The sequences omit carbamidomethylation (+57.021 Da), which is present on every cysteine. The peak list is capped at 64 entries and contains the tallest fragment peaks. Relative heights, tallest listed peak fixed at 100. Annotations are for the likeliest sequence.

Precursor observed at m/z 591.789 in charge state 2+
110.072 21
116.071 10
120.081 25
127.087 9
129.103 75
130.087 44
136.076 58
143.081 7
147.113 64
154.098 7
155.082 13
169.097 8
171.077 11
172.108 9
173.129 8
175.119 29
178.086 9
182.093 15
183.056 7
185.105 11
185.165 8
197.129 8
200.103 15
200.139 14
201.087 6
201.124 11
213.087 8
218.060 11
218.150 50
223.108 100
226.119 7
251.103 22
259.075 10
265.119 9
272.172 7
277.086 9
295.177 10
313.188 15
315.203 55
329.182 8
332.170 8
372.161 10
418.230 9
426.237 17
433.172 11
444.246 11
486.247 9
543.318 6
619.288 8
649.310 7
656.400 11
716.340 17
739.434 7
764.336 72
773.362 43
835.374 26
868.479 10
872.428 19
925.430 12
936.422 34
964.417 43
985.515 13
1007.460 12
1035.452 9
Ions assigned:
147.113	y1
218.150	y2
315.203	y3
444.246	y4
543.318	y5
656.400	y6
251.103	b2
129.103	y1-H2O
130.087	y1-NH3
200.139	y2-H2O
201.124	y2-NH3
426.237	y4-H2O
739.434	y7-CH4SO
868.479	y8-CH4SO
223.108	a2
136.076	immonium Y
Putative peptide: SYEM[+15.9949]LVEPAK - 99%
Modifications: oxidation on M4
Share of listed intensity explained: 45%
Bond coverage: 7 of 9
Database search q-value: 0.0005
Measured neutral mass: 1181.563 Da

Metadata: The study's record names Spodoptera frugiperda and Trichoplusia ni. Proteogenomic resource study building genome assemblies and gene predictions for the insect cell lines Sf21 (Spodoptera frugiperda) and High Five (Trichoplusia ni). Deep proteomes of each cell line were acquired to validate predicted genes; there is no experimental treatment. Sample conditions: strain: Sf21; material: cells; extract: tryptic peptides, high pH reversed-phase prefractionated; method: MaxQuant Andromeda peak list, HCD FTMS. Protein digestion was performed with trypsin. Multiply charged fragments may be listed at their singly charged m/z, since the data were charge-deconvoluted.